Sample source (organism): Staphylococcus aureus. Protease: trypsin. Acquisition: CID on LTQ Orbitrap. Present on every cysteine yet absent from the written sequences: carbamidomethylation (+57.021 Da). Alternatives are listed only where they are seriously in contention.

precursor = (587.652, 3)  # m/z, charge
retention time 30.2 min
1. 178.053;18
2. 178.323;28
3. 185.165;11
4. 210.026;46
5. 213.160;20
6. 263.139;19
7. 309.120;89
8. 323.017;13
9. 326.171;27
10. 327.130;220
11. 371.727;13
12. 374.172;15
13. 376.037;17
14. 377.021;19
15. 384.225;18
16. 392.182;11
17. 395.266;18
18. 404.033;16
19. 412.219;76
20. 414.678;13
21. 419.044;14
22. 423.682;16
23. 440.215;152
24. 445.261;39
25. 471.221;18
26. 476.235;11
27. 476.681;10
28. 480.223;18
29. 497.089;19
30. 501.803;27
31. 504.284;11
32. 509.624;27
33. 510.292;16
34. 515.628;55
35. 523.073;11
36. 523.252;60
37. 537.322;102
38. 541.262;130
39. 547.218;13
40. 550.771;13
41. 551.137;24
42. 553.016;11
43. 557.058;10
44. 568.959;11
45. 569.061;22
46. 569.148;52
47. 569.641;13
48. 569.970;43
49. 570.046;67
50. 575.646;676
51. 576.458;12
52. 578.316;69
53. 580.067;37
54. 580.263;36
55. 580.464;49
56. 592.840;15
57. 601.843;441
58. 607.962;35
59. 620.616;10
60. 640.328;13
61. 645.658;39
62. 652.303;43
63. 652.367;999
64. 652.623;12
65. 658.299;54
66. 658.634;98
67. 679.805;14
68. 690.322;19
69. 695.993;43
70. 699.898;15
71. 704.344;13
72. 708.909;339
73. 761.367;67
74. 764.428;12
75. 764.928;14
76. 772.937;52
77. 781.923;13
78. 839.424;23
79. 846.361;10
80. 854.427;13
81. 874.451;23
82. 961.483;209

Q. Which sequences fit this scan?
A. ESQLTEALFAEKPVAK, confident, 99%

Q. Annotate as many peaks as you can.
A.
mz,ion
327.13,b3-H2O
371.73,y7^2+
440.22,b4-H2O
445.26,y8^2+
501.80,y9^2+
515.63,y14^3+
537.32,y10^2+
541.26,b5-H2O
592.84,y11-H2O^2+
601.84,y11^2+
652.37,y12^2+
699.90,y13-H2O^2+
708.91,y13^2+
764.43,y14-NH3^2+
764.93,y14-NH3^2+ isotope
772.94,y14^2+
854.43,b8-H2O